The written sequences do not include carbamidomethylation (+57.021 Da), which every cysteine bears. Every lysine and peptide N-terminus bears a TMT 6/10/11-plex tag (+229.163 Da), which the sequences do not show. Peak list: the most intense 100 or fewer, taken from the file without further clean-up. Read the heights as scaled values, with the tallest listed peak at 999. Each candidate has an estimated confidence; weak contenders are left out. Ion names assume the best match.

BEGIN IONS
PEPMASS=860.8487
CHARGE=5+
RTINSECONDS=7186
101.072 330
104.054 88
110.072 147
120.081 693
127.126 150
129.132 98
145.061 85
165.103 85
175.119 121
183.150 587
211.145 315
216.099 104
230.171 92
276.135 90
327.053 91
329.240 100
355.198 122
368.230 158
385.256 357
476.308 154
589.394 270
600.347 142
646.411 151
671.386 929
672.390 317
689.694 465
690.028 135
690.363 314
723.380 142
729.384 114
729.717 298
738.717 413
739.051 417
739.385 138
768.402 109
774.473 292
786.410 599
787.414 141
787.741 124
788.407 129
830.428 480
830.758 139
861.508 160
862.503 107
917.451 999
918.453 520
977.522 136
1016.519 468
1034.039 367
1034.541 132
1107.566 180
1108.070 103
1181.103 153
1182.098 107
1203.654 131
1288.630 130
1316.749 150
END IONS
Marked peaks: 175.119 [y1 +R]; 385.256 [y3 +PI]; 600.347 [y5 +TN]; 671.386 [y6 +A]; 786.410 [y7 +D]; 917.451 [y8 +M]; 1016.519 [y9 +V]; 1288.630 [y12 +GSQ]; 329.240 [b1 +V]; 476.308 [b2 +F]; 589.394 [b3 +L]; 646.411 [b4 +G]; 774.473 [b5 +Q]; 1203.654 [b9]; 1316.749 [b10 +L]; 1034.039 [b16++]; 689.694 [b16+++]; 1107.566 [b17++ +F]; 738.717 [b17+++]; 1181.103 [b18++ +F]; 830.428 [b19+++ +Q]; 368.230 [y3-NH3]; 768.402 [y7-H2O]; 145.061 [internal GS]; 183.150 [internal PL-CO]; 211.145 [internal PL]; 216.099 [internal QS]; 276.135 [internal FQ]; 355.198 [internal PLGS]; 101.072 [Imm-Q]; 104.054 [Imm-M]; 110.072 [Imm-H]; 120.081 [Imm-F]; 230.171 [tag ion]; 127.126 [reporter]; 129.132 [reporter]; 672.390 [y6 M+1]; 690.028 [b16+++ M+1]; 690.363 [b16+++ M+2]; 739.051 [b17+++ M+1]; 739.385 [b17+++ M+2]; 787.414 [y7 M+1]; 830.758 [b19+++ M+1]; 918.453 [y8 M+1]; 1034.541 [b16++ M+1]; 1108.070 [b17++ M+1]
Proposed sequence: VFLGQSIDNLHSHFQNFFQVITPLGSQVMDATNPIR
Confidence in the match: high
Formula: C192[13C]4H300N51[15N]O55S
Precursor mass error: -0.7 ppm
Share of listed intensity explained: 89%
Bonds covered: 19 of 35
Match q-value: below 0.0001
Protein's organism: Danio rerio
Precursor neutral mass: 4299.207 Da
Order not shown by the fragments: S6-N9, H11-N16, V20-L24, G25-Q27, T32-N33, P34-I35

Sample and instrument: The material is from Danio rerio. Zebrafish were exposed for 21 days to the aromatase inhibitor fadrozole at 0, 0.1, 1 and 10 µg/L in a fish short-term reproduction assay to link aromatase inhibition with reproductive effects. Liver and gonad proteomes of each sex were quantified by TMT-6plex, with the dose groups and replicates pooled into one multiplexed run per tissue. Conditions of this sample: material: testis; time: 21 days exposure. Proteins were subjected to digestion with trypsin. Instrument of acquisition: Q Exactive.